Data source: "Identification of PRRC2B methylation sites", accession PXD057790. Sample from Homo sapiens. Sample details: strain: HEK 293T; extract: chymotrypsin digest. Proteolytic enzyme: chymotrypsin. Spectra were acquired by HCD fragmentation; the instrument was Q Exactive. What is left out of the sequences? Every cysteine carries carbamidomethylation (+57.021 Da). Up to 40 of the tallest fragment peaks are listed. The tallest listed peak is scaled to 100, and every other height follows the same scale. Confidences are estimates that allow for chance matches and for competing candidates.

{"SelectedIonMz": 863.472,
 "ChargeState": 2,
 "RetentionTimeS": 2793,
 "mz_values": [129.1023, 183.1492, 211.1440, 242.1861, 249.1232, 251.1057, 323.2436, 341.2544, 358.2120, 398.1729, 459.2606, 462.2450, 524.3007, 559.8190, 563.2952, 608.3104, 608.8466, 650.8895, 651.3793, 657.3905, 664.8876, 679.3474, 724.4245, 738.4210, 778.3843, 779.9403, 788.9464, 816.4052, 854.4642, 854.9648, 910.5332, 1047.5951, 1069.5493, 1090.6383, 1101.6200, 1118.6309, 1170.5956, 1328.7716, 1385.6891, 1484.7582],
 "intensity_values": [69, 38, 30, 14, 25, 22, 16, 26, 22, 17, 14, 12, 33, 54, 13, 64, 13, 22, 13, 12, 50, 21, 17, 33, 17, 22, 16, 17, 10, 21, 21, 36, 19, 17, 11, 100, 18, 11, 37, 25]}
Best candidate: KLVSQTGPVHAPIFTM (very high)
Theoretical neutral mass: 1724.9284 Da
Matched intensity: 82%
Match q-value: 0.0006
From protein: Interleukin enhancer-binding factor 3 (ILF3, Q12906)
Neutral mass: 1724.929 Da
Peptide ends: one end was not made by the enzyme
Stretches of unproven order: K1-L2, S4-Q5, G7-V9, P12-I13
Annotated peaks: 183.1492 is internal PI-CO | 211.1440 is internal PI | 242.1861 is b2 | 249.1232 is internal FT | 251.1057 is y2 | 323.2436 is b3-H2O | 341.2544 is b3 | 358.2120 is internal PIF | 398.1729 is y3 | 459.2606 is internal PIFT | 524.3007 is b10 2+ | 559.8190 is b11 2+ | 608.3104 is y5 | 657.3905 is b6 | 664.8876 is b13 2+ | 679.3474 is y6 | 738.4210 is b14 2+ | 779.9403 is b15-H2O 2+ | 788.9464 is b15 2+ | 816.4052 is y7 | 854.4642 is precursor-H2O 2+ | 854.9648 is precursor-NH3 2+ | 910.5332 is b9 | 1047.5951 is b10 | 1069.5493 is y10 | 1090.6383 is a11 | 1118.6309 is b11 | 1170.5956 is y11 | 1328.7716 is b13 | 1385.6891 is y13 | 1484.7582 is y14